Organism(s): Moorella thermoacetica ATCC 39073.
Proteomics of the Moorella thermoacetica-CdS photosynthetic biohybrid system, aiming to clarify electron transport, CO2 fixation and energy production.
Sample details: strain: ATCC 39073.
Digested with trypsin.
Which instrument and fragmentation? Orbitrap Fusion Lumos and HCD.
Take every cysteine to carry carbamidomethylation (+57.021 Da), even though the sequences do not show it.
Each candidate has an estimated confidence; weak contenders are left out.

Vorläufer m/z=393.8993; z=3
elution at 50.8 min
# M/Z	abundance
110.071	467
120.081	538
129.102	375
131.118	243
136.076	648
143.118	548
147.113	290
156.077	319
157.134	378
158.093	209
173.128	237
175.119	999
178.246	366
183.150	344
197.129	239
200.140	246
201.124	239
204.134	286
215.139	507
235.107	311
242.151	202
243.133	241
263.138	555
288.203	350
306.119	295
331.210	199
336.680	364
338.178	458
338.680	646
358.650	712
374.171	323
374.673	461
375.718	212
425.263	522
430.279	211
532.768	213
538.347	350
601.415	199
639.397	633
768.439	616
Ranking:
1. LQGLETLHLR: 99%
PTMs: none
Formula: C52H90N16O15
Monoisotopic mass: 1178.6772 Da
Mass error: -0.9 ppm
Backbone bonds with an ion: 7 of 9
Residues whose order the peaks leave open: L1-Q2, G3-L4
Assignments:
y1 175.119
y2 288.203
y3 425.263
y4 538.347
y5 639.397
y6 768.439
b2 242.151
y1-NH3 158.093
y6-H2O++ 375.718
imm(H) 110.071